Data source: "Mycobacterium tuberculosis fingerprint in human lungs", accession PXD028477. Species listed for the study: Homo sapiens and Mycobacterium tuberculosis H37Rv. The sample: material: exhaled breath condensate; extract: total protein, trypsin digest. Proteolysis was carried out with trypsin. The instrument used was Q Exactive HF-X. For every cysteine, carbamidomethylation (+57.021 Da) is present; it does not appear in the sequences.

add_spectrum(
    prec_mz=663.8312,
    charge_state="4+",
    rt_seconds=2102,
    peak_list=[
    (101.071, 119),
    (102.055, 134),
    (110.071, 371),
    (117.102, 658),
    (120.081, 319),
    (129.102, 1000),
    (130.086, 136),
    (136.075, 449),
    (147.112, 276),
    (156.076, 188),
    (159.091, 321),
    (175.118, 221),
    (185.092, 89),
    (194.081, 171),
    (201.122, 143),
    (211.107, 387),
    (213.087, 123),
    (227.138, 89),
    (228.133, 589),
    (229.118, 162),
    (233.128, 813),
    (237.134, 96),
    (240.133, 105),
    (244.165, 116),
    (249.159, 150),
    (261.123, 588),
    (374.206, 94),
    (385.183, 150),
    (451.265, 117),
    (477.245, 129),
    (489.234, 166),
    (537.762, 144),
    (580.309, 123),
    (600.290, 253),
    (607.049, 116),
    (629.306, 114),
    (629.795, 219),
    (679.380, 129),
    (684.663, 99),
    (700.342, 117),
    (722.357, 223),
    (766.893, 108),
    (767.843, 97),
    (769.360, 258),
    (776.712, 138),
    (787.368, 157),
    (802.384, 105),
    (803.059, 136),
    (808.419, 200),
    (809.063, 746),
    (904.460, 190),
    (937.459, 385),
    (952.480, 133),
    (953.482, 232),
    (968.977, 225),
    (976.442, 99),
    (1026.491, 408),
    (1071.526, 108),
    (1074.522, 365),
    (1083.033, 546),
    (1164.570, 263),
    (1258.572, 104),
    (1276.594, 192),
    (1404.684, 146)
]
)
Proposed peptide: VQPYLDEFQKKW[Oxidation]HEEVEIYR
P(correct): 90%
Modifications: oxidation on W12
Molecular formula: C123H178N30O36
Precursor mass error: -2.4 ppm
Bond coverage: 16 of 19
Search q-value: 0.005
Protein: Apolipoprotein A-I (APOA1, P15497)
Residues: 120-139
Order not fixed by the main ion series: V1-Q2, F8-Q9, I18-Y19
Ion assignments: y1 at 175.118; y3 at 451.265; y4 at 580.309; y5 at 679.380; y6 at 808.419; y7 at 937.459; y8 at 1074.522; y8²⁺ at 537.762; y9 at 1276.594; y10 at 1404.684; y11²⁺ at 766.893; y13²⁺ at 904.460; y14²⁺ at 968.977; y15²⁺ at 1026.491; y15³⁺ at 684.663; y16²⁺ at 1083.033; y16³⁺ at 722.357; y17²⁺ at 1164.570; y17³⁺ at 776.712; y18³⁺ at 809.063; y18⁴⁺ at 607.049; b2 at 228.133; y9-H2O at 1258.572; y9-H2O²⁺ at 629.795; b2-NH3 at 211.107; int LD-CO at 201.122; int LD at 229.118; int PY-CO at 233.128; int PY at 261.123; int PYL at 374.206; int PYLD at 489.234; imm(Q) at 101.071; imm(E) at 102.055; imm(H) at 110.071; imm(F) at 120.081; imm(Y) at 136.075; imm(W) at 159.091